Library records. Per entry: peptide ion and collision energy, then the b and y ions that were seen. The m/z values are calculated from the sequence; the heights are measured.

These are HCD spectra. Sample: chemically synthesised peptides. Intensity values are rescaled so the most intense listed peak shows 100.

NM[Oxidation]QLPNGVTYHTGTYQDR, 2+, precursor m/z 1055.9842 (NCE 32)
175.119 / 25 = y1,
262.086 / 68 = b2,
390.144 / 100 = b3,
503.228 / 34 = b4,
699.326 / 18 = y12 2+,
739.337 / 38 = y6,
804.874 / 32 = y14 2+,
840.385 / 34 = y7,
977.444 / 48 = y8,
1140.507 / 25 = y9,
1241.555 / 47 = y10,
1397.644 / 40 = y12,
1608.740 / 82 = y14

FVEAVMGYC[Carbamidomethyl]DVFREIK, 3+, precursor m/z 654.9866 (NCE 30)
147.113 / 11 = y1,
247.144 / 38 = b2,
260.197 / 10 = y2,
376.187 / 10 = b3,
396.242 / 1 = y6 2+,
447.224 / 9 = b4,
533.771 / 3 = y8 2+,
545.341 / 4 = y4,
546.292 / 1 = b5,
615.303 / 4 = y9 2+,
643.814 / 29 = y10 2+,
692.409 / 6 = y5,
709.334 / 54 = y11 2+,
758.868 / 30 = y12 2+,
791.477 / 7 = y6,
794.387 / 35 = y13 2+,
858.908 / 100 = y14 2+,
906.504 / 7 = y7,
908.442 / 12 = y15 2+,
1066.535 / 14 = y8,
1229.598 / 5 = y9,
1271.543 / 3 = b11,
1286.620 / 18 = y10,
1417.660 / 9 = y11

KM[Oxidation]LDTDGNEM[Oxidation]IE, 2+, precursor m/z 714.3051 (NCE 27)
148.060 / 22 = y1,
261.145 / 71 = y2,
276.138 / 9 = b2,
389.222 / 11 = b3,
408.180 / 19 = y3,
446.197 / 9 = b8 2+,
504.249 / 15 = b4,
510.719 / 74 = b9 2+,
537.222 / 4 = y4,
584.236 / 100 = b10 2+,
605.296 / 10 = b5,
640.779 / 16 = b11 2+,
720.323 / 18 = b6,
777.345 / 9 = b7,
891.388 / 31 = b8,
1020.430 / 39 = b9,
1167.466 / 69 = b10,
1280.550 / 3 = b11

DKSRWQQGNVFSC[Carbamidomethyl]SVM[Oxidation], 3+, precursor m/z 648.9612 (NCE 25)
166.053 / 100 = y1,
244.129 / 1 = b2,
244.135 / 1 = b4 2+,
265.122 / 15 = y2,
352.154 / 3 = y3,
550.765 / 2 = b9 2+,
600.299 / 11 = b10 2+,
673.834 / 9 = b11 2+,
717.350 / 7 = b12 2+,
797.365 / 9 = b13 2+,
801.400 / 2 = b6,
840.881 / 23 = b14 2+,
890.415 / 36 = b15 2+

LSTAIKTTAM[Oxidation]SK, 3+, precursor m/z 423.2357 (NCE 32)
147.113 / 18 = y1,
201.123 / 23 = b2,
234.145 / 26 = y2,
373.208 / 11 = b4,
381.180 / 18 = y3,
391.707 / 27 = y7 2+,
448.250 / 19 = y8 2+,
452.217 / 17 = y4,
483.768 / 22 = y9 2+,
534.292 / 25 = y10 2+,
553.265 / 33 = y5,
577.808 / 52 = y11 2+,
654.313 / 100 = y6,
782.408 / 71 = y7,
895.492 / 16 = y8,
966.529 / 9 = y9

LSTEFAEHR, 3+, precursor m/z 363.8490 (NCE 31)
156.593 / 3 = y2 2+,
175.119 / 37 = y1,
201.123 / 12 = b2,
256.632 / 6 = y4 2+,
312.178 / 55 = y2,
330.167 / 15 = y5 2+,
394.688 / 5 = y6 2+,
441.220 / 30 = y3,
445.212 / 8 = y7 2+,
488.728 / 6 = y8 2+,
512.258 / 71 = y4,
659.326 / 100 = y5,
788.369 / 40 = y6,
889.416 / 2 = y7

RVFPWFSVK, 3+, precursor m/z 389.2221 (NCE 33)
147.113 / 46 = y1,
246.181 / 15 = y2,
256.177 / 29 = b2,
333.213 / 22 = y3,
403.245 / 100 = b3,
480.282 / 28 = y4,
666.361 / 5 = y5,
686.377 / 6 = b5

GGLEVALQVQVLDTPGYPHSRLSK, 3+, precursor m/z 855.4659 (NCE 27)
147.113 / 3 = y1,
228.134 / 27 = b3,
357.177 / 34 = b4,
412.741 / 7 = y7 2+,
456.245 / 19 = b5,
527.282 / 18 = b6,
571.309 / 11 = y10 2+,
590.362 / 3 = y5,
621.833 / 14 = y11 2+,
640.366 / 12 = b7,
679.347 / 5 = y12 2+,
727.421 / 2 = y6,
735.889 / 12 = y13 2+,
768.425 / 7 = b8,
785.423 / 12 = y14 2+,
824.474 / 27 = y7,
849.452 / 29 = y15 2+,
867.493 / 9 = b9,
898.986 / 43 = y16 2+,
963.016 / 42 = y17 2+,
987.537 / 2 = y8,
1019.558 / 64 = y18 2+,
1044.558 / 3 = y9,
1055.076 / 100 = y19 2+,
1094.620 / 2 = b11,
1104.610 / 56 = y20 2+,
1141.611 / 29 = y10,
1169.132 / 18 = y21 2+,
1242.659 / 26 = y11,
1357.686 / 9 = y12,
1470.770 / 12 = y13,
1569.838 / 7 = y14,
1697.897 / 4 = y15,
1796.965 / 2 = y16

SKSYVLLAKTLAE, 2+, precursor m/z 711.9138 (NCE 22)
148.060 / 14 = y1,
216.134 / 64 = b2,
219.098 / 36 = y2,
303.166 / 14 = b3,
332.182 / 5 = y3,
433.229 / 10 = y4,
466.230 / 17 = b4,
546.327 / 6 = b10 2+,
561.324 / 33 = y5,
565.298 / 49 = b5,
602.869 / 48 = b11 2+,
632.361 / 59 = y6,
638.387 / 100 = b12 2+,
668.398 / 4 = y12 2+,
678.382 / 39 = b6,
745.445 / 42 = y7,
791.466 / 41 = b7,
858.529 / 42 = y8,
862.503 / 21 = b8,
957.598 / 16 = y9,
990.598 / 8 = b9,
1091.646 / 5 = b10,
1120.661 / 10 = y10,
1204.730 / 11 = b11,
1207.693 / 31 = y11,
1275.767 / 5 = b12

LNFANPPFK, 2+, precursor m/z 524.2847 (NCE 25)
147.113 / 7 = y1,
228.134 / 96 = b2,
244.647 / 1 = y4 2+,
294.181 / 3 = y2,
301.668 / 1 = y5 2+,
337.187 / 1 = y6 2+,
375.203 / 16 = b3,
391.234 / 7 = y3,
410.721 / 8 = y7 2+,
446.240 / 4 = b4,
467.743 / 10 = y8 2+,
488.287 / 77 = y4,
560.283 / 6 = b5,
602.330 / 37 = y5,
657.336 / 1 = b6,
673.367 / 49 = y6,
754.388 / 1 = b7,
820.435 / 100 = y7,
901.457 / 1 = b8,
934.478 / 30 = y8